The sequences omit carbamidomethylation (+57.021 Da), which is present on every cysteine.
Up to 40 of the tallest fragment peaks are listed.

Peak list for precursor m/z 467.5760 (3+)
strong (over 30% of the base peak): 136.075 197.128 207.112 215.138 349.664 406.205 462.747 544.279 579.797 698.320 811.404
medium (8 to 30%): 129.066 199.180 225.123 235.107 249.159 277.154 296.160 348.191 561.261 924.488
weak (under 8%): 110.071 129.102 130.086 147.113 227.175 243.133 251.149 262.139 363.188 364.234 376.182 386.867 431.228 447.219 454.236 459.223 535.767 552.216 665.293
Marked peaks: 147.113 y1+ +K | 262.139 y2+ +D | 376.182 y3+ +N | 447.219 y4+ +A | 561.261 y5+ +N | 698.320 y6+ +H | 349.664 y6++ | 811.404 y7+ +L | 406.205 y7++ | 924.488 y8+ +I | 462.747 y8++ | 544.279 y9++ +Y | 363.188 y9+++ | 579.797 y10++ +A | 386.867 y10+++ | 243.133 b2+ +EI | 129.102 y1-H2O+ | 130.086 y1-NH3+ | 454.236 y8-NH3++ | 535.767 y9-NH3++ | 225.123 b2-H2O+ | 296.160 b3-H2O+ | 459.223 b4-H2O+ | 215.138 a2+ | 199.180 internal-IL-CO | 207.112 internal-AY-CO | 227.175 internal-IL | 235.107 internal-AY | 249.159 internal-YI-CO | 251.149 internal-LH | 277.154 internal-YI | 348.191 internal-IAY | 364.234 internal-ILH | 110.071 imm H | 136.075 imm Y
Proposed peptide: EIAYILHNANDK (prob. 99%)
Mods: none
Calculated monoisotopic mass: 1399.7096 Da
Explained intensity: 89%
Stretches of unproven order: E1-I2

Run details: Recorded for this sample: run type: standard. Precursor fragmentation: HCD. No biological sample was used; the peptides were synthesised.